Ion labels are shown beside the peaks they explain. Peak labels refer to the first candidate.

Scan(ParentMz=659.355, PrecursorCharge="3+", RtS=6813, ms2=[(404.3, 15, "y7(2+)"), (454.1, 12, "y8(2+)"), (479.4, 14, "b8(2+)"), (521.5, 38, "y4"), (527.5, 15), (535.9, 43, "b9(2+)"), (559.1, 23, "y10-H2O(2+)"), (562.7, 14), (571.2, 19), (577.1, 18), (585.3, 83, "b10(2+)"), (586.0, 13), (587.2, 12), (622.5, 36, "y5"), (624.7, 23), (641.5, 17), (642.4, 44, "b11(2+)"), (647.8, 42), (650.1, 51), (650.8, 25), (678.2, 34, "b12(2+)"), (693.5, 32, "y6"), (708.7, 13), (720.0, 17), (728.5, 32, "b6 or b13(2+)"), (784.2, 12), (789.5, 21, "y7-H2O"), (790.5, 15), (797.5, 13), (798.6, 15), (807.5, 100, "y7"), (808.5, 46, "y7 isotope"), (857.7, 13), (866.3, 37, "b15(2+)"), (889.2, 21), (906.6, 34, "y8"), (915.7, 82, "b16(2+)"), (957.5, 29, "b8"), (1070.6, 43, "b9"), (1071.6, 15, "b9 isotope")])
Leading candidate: (cam)-SKINDINDLVNATFQVK
Confidence: outside chance, 35%
Next best: SK(cam)INDINDLVNATFQVK (outside chance, 15%); SKIND(cam)INDLVNATFQVK (outside chance, 5%)
Same sequence; the site is what is uncertain.
Observed mass: 1975.043 Da

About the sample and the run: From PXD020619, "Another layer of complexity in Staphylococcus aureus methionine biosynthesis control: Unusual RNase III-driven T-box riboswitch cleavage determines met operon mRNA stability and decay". organism=Staphylococcus aureus subsp. aureus str. Newman. The sample: strain: Newman; material: cells; medium: chemically defined medium without methionine; treatment: methionine addition after methionine deprivation; dose: 10 mM methionine; time: 60 min after methionine addition; method: Orbitrap Elite, label-free. Protein digestion was performed with trypsin. Fragmented using CID. Fragment tolerance: 0.5 m/z.